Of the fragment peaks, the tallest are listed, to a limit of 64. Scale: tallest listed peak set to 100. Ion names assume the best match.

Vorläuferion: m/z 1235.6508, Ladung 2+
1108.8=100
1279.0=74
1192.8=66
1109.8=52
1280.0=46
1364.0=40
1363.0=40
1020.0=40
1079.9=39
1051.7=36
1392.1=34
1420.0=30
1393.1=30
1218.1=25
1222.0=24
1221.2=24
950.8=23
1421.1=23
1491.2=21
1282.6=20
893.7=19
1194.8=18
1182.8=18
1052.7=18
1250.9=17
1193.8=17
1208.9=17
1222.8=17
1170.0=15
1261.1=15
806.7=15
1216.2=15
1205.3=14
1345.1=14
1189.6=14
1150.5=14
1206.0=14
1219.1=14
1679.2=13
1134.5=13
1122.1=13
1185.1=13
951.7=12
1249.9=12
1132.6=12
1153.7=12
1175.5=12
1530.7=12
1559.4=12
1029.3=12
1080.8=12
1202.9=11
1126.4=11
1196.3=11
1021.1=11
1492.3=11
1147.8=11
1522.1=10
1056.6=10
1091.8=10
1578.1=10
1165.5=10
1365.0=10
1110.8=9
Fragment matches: 806.7 y8, 893.7 y9, 950.8 y10, 1108.8 y12, 1222.0 y13, 1279.0 y14, 1392.1 y15, 1491.2 y16, 1679.2 y18, 1192.8 b11, 1249.9 b12, 1363.0 b13, 1420.0 b14, 1578.1 b16, 1091.8 y12-NH3, 1051.7 y11 or a10, 951.7 y10 isotope, 1109.8 y12 isotope, 1193.8 b11 isotope, 1222.8 y13 isotope, 1280.0 y14 isotope, 1364.0 b13 isotope, 1393.1 y15 isotope, 1421.1 b14 isotope, 1492.3 y16 isotope
Shortlist:
#1 AIEYVESGMVLGLGTGSTAAFVVAK: highly likely, 90%
Chemical formula: C111H180N26O35S | Calculated monoisotopic mass: 2469.2825 Da | Precursor error: +1.8 ppm | Matched intensity: 57% | Bond coverage: 10 of 24 | Precursor neutral mass: 2469.287 Da | Residues the ladder does not order: A1-S7, G8-M9, T18-K25

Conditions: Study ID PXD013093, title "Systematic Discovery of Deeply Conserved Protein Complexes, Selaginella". Derived from Selaginella moellendorffii. Experimental condition: run type: fraction series; material: green tissue; extract: native protein extract, size exclusion chromatography; fraction: SEC fraction 04. The protein sample was treated with trypsin for digestion. Run on Orbitrap Fusion Lumos. Expect fragment mass errors of up to 0.5 m/z.